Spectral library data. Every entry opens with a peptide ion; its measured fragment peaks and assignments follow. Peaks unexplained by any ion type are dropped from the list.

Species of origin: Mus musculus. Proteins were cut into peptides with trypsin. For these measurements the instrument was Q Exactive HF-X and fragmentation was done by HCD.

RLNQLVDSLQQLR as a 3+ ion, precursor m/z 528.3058
	173.129 <10> (internal-SL-CO)
	175.119 <17> (y1)
	201.122 <3> (internal-SL)
	215.104 <5> (internal-VD)
	242.151 <4> (internal-QL)
	256.652 <13> (b4²⁺)
	270.194 <3> (b2)
	288.203 <7> (y2)
	313.194 <9> (b5²⁺)
	384.235 <13> (b3)
	399.238 <4> (y3-NH3)
	416.261 <17> (y3)
	484.298 <10> (a4)
	495.270 <5> (b4-NH3)
	512.295 <100> (b4)
	544.321 <60> (y4)
	597.382 <23> (a5)
	608.354 <5> (b5-NH3)
	625.379 <68> (b5)
	657.404 <15> (y5)
	696.451 <5> (a6)
	724.446 <10> (b6)
	744.438 <37> (y6)
	839.474 <15> (b7)
	841.454 <9> (y7-H2O)
	842.438 <7> (y7-NH3)
	859.464 <85> (y7)
	926.504 <16> (b8)
	941.508 <3> (y8-NH3)
	958.537 <20> (y8)
Assignment confidence: secure, 99%

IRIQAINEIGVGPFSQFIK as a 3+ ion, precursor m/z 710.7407
	147.113 <15> (y1)
	155.082 <7> (internal-GP)
	200.140 <6> (internal-IN-CO)
	216.098 <9> (internal-SQ)
	226.082 <14> (internal-NE-H2O)
	228.135 <6> (internal-IN)
	233.164 <15> (internal-FI-CO)
	244.093 <22> (internal-NE)
	260.197 <6> (y2)
	261.158 <12> (internal-FI)
	283.176 <7> (b5-NH3²⁺)
	357.177 <6> (internal-INE)
	405.254 <7> (b7²⁺)
	407.265 <10> (y3)
	433.742 <21> (y7²⁺)
	462.257 <9> (y8²⁺)
	469.776 <29> (b8²⁺)
	511.339 <10> (b4)
	582.373 <26> (b5)
	607.289 <8> (internal-PFSQF)
	622.356 <20> (y5)
	695.458 <39> (b6)
	769.424 <22> (y6)
	798.447 <13> (b15²⁺)
	809.506 <31> (b7)
	866.479 <52> (y7)
	910.554 <16> (a8)
	923.500 <90> (y8)
	938.543 <100> (b8)
	1051.636 <11> (b9)
	1079.588 <67> (y10)
	1108.649 <56> (b10)
	1207.713 <12> (b11)
Assignment confidence: secure, 99%

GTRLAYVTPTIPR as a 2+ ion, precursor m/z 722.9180
	112.087 <19> (imm(R-NH3))
	136.076 <73> (imm(Y))
	175.119 <100> (y1)
	255.144 <79> (y2-NH3)
	272.172 <62> (y2)
	298.151 <38> (b3-NH3)
	315.179 <55> (b3)
	482.274 <20> (b5-NH3)
	583.355 <32> (y5)
	684.401 <37> (y6)
	713.902 <50> (precursor-H2O²⁺)
	761.431 <21> (b7)
	783.481 <29> (y7)
	862.465 <71> (b8)
	946.531 <50> (y8)
	1017.577 <61> (y9)
	1060.582 <36> (b10)
	1130.648 <60> (y10)
	1145.665 <27> (a11)
	1173.667 <64> (b11)
Assignment confidence: secure, 99%

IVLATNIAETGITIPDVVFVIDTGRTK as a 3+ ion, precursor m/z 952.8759
	213.087 <4> (internal-PD)
	213.160 <22> (b2)
	216.098 <4> (internal-TN)
	254.150 <5> (internal-TGI-H2O)
	272.160 <5> (internal-TGI)
	312.153 <7> (internal-PDV)
	326.243 <12> (b3)
	397.279 <5> (b4)
	400.218 <8> (internal-LATN)
	562.330 <17> (y5)
	594.354 <4> (b6-H2O)
	595.346 <6> (b6-NH3)
	612.373 <9> (b6)
	677.356 <12> (y6)
	723.901 <22> (y13²⁺)
	725.459 <9> (b7)
	780.438 <5> (y14²⁺)
	790.440 <14> (y7)
	889.508 <11> (y8)
	916.008 <7> (y17²⁺)
	966.531 <8> (y18²⁺)
	1031.046 <6> (y19²⁺)
	1036.583 <20> (y9)
	1066.589 <16> (y20²⁺)
	1135.645 <11> (y10)
	1180.136 <5> (y22²⁺)
	1234.725 <9> (y11)
	1446.795 <100> (y13)
	1559.890 <11> (y14)
	1660.927 <17> (y15)
Assignment confidence: secure, 99%